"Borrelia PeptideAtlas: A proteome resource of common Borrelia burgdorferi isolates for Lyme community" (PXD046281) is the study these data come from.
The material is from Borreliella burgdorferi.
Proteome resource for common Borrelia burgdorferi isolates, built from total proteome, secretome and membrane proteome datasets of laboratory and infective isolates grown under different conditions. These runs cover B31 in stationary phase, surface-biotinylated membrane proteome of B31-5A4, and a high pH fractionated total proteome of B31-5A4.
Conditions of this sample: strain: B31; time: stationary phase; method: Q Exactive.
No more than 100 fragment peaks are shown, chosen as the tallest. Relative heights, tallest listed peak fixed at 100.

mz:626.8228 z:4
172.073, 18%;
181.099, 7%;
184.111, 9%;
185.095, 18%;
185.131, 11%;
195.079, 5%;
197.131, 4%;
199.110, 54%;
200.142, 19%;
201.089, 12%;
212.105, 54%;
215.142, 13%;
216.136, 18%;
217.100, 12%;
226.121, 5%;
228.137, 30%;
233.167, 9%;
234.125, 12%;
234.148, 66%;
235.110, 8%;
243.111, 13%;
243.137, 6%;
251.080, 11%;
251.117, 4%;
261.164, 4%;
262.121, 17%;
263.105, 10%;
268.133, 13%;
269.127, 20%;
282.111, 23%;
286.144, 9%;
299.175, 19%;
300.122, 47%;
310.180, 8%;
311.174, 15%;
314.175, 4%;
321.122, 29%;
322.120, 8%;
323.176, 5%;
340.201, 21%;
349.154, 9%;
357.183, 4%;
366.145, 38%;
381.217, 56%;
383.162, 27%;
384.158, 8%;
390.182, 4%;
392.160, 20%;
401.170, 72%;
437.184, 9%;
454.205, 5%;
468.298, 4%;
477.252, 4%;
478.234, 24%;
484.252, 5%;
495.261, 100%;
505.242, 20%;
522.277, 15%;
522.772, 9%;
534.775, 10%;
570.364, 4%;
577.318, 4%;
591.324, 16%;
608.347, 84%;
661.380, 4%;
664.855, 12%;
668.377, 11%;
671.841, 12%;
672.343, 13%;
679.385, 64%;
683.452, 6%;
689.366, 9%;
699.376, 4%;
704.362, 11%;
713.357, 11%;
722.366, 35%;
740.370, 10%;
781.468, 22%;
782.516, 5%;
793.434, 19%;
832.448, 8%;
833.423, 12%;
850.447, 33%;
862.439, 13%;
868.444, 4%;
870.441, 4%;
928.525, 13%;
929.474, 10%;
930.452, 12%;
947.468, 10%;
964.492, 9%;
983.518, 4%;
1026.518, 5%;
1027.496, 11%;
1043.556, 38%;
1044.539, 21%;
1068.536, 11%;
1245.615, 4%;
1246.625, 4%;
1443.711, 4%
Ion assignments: {"y2 +SK": 234.148, "y3 +F": 381.217, "y4 +N": 495.261, "y5 +L": 608.347, "y6 +A": 679.385, "y6++": 340.201, "y7 +N": 793.434, "y8 +G": 850.447, "y9 +N": 964.492, "b2 +TP": 199.110, "b3 +S": 286.144, "b4 +D": 401.170, "b7 +PNK": 740.370, "b10 +KAE": 1068.536, "b10++": 534.775, "b11++ +I": 591.324, "b12++ +F": 664.855, "b13 +N[Deamidated]": 1443.711, "b13++": 722.366, "y2-H2O": 216.136, "y4-H2O": 477.252, "y4-NH3": 478.234, "y6-H2O": 661.380, "y8-H2O": 832.448, "y8-NH3": 833.423, "y9-NH3": 947.468, "y10-H2O": 1043.556, "y10-NH3": 1044.539, "y10-H2O++": 522.277, "y10-NH3++": 522.772, "b2-H2O": 181.099, "b3-H2O": 268.133, "b4-H2O": 383.162, "b13-H2O++": 713.357, "int NG": 172.073, "int PN-CO": 184.111, "int PS": 185.095, "int AL": 185.131, "int KA": 200.142, "int AE": 201.089, "int PN": 212.105, "int EI-CO": 215.142, "int FS-H2O": 217.100, "int LN": 228.137, "int IF-CO": 233.167, "int NF-CO": 234.125, "int FS": 235.110, "int GNA": 243.111, "int EI": 243.137, "int IF": 261.164, "int NF": 262.121, "int FN[Deamidated]": 263.105, "int PNG": 269.127, "int PSD-H2O": 282.111, "int NAL": 299.175, "int PSD": 300.122, "int AEI": 314.175, "int NFS": 349.154, "int N[Deamidated]PNG": 384.158, "int PNGNA": 454.205, "int PNKK": 468.298, "int EIFN[Deamidated]": 505.242, "int PNKKAE": 668.377}
Sequences that fit:
#1 TPSDPNKKAEIFN[Deamidated]PNGNALNFSK, 0.90
#2 TPSDPNKKAEIFNPNGNALNFSK with an M+1 precursor, 0.05
The extra dalton could be deamidation or an isotope peak.
Mods: deamidation on N13; Monoisotopic mass: 2503.2343 Da; Mass error: +11.1 ppm; Observed mass: 2503.262 Da